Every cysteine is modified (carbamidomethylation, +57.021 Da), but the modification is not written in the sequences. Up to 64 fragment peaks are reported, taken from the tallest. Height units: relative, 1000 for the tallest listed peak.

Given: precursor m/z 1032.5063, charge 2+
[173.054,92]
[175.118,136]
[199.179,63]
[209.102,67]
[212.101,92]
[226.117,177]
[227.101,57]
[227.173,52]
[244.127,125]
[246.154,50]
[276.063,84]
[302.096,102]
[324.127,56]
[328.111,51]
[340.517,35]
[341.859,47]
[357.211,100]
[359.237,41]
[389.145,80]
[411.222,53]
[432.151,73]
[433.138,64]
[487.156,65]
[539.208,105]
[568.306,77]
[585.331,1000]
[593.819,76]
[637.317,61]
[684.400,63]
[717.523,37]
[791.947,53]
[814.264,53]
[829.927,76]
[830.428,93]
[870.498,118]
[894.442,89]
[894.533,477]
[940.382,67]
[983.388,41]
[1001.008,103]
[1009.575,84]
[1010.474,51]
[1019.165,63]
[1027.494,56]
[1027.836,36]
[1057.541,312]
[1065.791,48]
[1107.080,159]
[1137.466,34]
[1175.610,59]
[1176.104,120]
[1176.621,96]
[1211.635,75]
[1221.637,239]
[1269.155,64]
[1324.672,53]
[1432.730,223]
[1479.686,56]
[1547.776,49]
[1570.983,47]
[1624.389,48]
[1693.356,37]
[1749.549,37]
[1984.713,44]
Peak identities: 175.118: y1 | 199.179: int. LL-CO | 212.101: int. PN | 226.117: b2-H2O | 227.101: int. PE | 227.173: int. LL | 244.127: b2 | 246.154: y2 | 276.063: int. CD | 328.111: int. PDD | 357.211: b3 | 359.237: y3 | 389.145: int. LCD | 411.222: int. PEIA | 487.156: int. CDPN | 539.208: int. PNPDD | 568.306: y5-NH3 | 585.331: y5 | 637.317: int. PDDPLV | 684.400: y6 | 894.533: y8 | 1221.637: y11 | 1432.730: y13
Rank 1: [Carbamyl]-SLLCDPNPDDPLVPEIAR (near certain, 99%)
PTMs: carbamylation on the N-terminus | Molecular formula: C88H142N24O31S | Monoisotopic mass: 2062.9994 Da | Mass error: -0.6 ppm | Share of listed intensity explained: 54% | Bonds covered: 10 of 17

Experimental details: Species: Homo sapiens. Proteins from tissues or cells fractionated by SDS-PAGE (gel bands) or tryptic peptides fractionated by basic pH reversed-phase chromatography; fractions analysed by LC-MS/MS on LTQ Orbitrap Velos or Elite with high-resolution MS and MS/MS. Sample conditions: clinical group: histologically normal; time: adult; material: monocytes; extract: basic reversed-phase peptide fractionation; method: basic reversed-phase fractionation, LTQ Orbitrap Elite; fraction: 07. The data were collected using HCD fragmentation.